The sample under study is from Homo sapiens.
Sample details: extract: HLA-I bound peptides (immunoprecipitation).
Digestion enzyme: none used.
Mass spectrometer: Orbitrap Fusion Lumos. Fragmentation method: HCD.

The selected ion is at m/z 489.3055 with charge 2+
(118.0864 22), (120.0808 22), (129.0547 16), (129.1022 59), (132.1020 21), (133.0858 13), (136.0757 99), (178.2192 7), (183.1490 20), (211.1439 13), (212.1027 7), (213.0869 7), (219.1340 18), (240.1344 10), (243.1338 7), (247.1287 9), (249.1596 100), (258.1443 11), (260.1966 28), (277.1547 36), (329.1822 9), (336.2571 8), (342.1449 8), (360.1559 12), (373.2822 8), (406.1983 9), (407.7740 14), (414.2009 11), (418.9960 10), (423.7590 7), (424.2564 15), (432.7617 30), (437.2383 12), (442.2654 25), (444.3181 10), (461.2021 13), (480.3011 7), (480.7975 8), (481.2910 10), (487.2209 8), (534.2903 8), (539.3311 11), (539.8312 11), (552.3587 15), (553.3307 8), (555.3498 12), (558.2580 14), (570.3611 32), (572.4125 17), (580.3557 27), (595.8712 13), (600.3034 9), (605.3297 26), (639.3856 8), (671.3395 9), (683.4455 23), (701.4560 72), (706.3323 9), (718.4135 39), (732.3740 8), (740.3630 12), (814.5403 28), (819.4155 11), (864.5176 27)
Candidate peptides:
#1 YLEKAIKI, probability 99%
Formula: C47H80N10O12; Monoisotopic mass: 976.5957 Da; Matched intensity: 51%; Backbone bonds with an ion: 7 of 7; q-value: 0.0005; Residues whose order the peaks leave open: none
Fragment assignments: y1 132.1020, y2 260.1966, y3 373.2822, y4 444.3181, y5 572.4125, y6 701.4560, y7 814.5403, y7++ 407.7740, b2 277.1547, b3 406.1983, b4 534.2903, b5 605.3297, b6 718.4135, b7++ 423.7590, y6-H2O 683.4455, a2 249.1596, parent-H2O++ 480.3011, parent-NH3++ 480.7975, internal EK-H2O 240.1344, internal LE 243.1338, internal EK 258.1443, internal EKA 329.1822, internal LEKA 442.2654, imm(Y) 136.0757